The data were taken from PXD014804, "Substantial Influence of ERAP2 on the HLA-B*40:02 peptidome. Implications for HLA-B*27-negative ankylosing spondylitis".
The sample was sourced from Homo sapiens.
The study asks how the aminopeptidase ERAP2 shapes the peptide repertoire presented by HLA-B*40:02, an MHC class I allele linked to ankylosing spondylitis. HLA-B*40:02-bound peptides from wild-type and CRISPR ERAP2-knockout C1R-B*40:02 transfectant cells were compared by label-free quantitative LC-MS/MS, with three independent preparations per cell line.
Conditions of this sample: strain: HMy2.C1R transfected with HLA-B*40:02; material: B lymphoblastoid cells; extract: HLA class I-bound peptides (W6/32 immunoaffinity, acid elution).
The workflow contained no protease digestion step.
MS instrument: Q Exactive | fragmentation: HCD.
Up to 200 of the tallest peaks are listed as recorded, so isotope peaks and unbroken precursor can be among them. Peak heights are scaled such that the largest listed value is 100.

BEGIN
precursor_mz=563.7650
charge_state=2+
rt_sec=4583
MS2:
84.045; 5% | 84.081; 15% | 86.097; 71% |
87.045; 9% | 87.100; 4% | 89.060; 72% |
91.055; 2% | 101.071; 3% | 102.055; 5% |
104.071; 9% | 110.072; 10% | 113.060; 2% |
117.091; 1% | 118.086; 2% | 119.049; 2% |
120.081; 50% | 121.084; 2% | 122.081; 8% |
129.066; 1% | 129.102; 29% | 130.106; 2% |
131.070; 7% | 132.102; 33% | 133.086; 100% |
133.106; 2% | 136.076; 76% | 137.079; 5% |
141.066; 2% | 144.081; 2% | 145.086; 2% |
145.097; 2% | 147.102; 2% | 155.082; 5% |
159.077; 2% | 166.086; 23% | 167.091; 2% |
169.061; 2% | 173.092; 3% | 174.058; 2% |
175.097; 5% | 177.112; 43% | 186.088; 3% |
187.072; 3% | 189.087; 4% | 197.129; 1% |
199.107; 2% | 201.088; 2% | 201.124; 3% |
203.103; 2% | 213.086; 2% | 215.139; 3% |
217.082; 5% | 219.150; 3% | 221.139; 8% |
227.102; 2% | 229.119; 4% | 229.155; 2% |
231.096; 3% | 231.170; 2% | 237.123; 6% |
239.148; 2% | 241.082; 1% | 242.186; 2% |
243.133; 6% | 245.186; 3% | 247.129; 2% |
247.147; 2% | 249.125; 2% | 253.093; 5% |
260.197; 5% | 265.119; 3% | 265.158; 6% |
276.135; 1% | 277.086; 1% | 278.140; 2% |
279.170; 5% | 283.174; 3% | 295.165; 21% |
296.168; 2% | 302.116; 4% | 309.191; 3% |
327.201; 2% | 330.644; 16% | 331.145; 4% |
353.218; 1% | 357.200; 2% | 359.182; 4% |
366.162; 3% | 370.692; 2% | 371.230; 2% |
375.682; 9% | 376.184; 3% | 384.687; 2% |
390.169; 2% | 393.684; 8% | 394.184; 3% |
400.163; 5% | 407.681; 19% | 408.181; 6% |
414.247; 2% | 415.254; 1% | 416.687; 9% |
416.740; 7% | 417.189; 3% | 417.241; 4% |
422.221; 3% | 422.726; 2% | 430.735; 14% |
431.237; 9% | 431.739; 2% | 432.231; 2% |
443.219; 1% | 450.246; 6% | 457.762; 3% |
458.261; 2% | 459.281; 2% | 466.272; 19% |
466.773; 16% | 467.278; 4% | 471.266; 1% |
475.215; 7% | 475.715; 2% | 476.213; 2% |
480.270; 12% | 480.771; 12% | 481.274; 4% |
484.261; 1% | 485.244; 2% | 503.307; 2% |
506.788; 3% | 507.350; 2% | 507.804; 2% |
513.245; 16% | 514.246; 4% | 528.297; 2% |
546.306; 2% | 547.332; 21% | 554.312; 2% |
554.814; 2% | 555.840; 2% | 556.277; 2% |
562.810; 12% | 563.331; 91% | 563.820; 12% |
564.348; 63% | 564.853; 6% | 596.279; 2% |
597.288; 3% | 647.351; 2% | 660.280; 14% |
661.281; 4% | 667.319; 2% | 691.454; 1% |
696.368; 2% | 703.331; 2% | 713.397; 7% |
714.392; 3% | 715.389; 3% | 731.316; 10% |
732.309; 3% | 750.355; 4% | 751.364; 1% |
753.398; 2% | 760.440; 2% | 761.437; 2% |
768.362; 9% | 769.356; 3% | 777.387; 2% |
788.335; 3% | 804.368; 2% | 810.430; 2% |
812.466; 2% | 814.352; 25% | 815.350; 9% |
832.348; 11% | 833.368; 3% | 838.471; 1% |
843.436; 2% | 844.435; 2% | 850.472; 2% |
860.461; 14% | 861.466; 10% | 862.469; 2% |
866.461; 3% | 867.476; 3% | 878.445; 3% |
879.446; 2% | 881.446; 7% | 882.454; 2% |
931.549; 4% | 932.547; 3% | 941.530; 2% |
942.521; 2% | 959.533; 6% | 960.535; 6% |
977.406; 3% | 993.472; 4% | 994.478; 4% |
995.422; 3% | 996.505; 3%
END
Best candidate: HDFIM[+15.9949]ATYL - 99%
Elemental formula: C52H75N11O15S | Calculated mass: 1125.5165 Da | Intensity explained: 30% | Bonds covered: 7 of 8 | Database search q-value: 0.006 | Protein's organism: Homo sapiens | Measured neutral mass: 1125.515 Da
Matched peaks: y1 (132.102); y2 (295.165); b2 (253.093); b3 (400.163); b4 (513.245); b5 (660.280); b5++ (330.644); b6 (731.316); b6++ (366.162); b7++ (416.687); b8 (995.422); y5-H2O (596.279); b6-CH4SO (667.319); b7-CH4SO (768.362); b7-H2O (814.352); b7-H2O++ (407.681); int DFI (376.184); immonium L/I (86.097); immonium H (110.072); immonium F (120.081); immonium Y (136.076); immonium L/I M+1 (87.100); immonium F M+1 (121.084); y1 M+1 (133.106); immonium Y M+1 (137.079); y2 M+1 (296.168); b5++ M+1 (331.145); b7-H2O++ M+1 (408.181); b7++ M+1 (417.189); b4 M+1 (514.246); b5 M+1 (661.281); b7-H2O M+1 (815.350)